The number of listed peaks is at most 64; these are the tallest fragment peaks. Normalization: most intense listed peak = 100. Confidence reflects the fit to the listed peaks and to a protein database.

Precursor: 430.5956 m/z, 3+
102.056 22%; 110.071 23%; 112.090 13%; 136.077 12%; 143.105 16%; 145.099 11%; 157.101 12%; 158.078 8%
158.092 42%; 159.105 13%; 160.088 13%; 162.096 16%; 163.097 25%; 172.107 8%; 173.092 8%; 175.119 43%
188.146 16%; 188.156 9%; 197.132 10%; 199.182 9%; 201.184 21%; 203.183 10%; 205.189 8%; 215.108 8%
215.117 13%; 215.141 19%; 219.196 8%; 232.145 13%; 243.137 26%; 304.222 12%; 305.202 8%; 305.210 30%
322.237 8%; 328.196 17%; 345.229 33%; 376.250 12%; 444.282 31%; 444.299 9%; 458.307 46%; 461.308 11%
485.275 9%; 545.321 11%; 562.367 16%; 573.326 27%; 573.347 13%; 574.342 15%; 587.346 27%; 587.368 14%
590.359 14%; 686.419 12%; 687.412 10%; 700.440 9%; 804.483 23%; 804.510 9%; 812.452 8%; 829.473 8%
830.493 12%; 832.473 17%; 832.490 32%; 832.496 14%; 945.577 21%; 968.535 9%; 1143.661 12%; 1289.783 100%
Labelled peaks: 175.119 (y1 +R); 345.229 (y3 +LG); 458.307 (y4 +L); 587.346 (y5 +E); 700.440 (y6 +L); 829.473 (y7 +E); 461.308 (b1 +[+304.2054]-R); 590.359 (b2 +E); 832.490 (b4 +LE); 945.577 (b5 +L); 158.092 (y1-NH3); 215.117 (y2-NH3); 328.196 (y3-NH3); 812.452 (y7-NH3); 573.326 (b2-NH3); 686.419 (b3-NH3); 562.367 (a2); 1289.783 (p); 102.056 (immonium E)
Ranking:
#1 [+304.2054]-RELELLGR	very high
PTMs: an iTRAQ 8-plex tag on the N-terminus
Formula: C49[13C]7H100N17[15N]O16
Calculated monoisotopic mass: 1288.7770 Da
Error: -9.3 ppm
Share of listed intensity explained: 45%
Backbone bonds with an ion: 6 of 7
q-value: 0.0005
Protein's organism: Felis catus
Residues whose order the peaks leave open: L6-G7

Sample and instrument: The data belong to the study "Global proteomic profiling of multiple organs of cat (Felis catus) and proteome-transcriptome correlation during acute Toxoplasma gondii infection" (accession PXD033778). Sample organism: Felis catus. Experimental condition: time: 7 days post-infection. Digestion protease: trypsin. Spectrometer: TripleTOF 5600.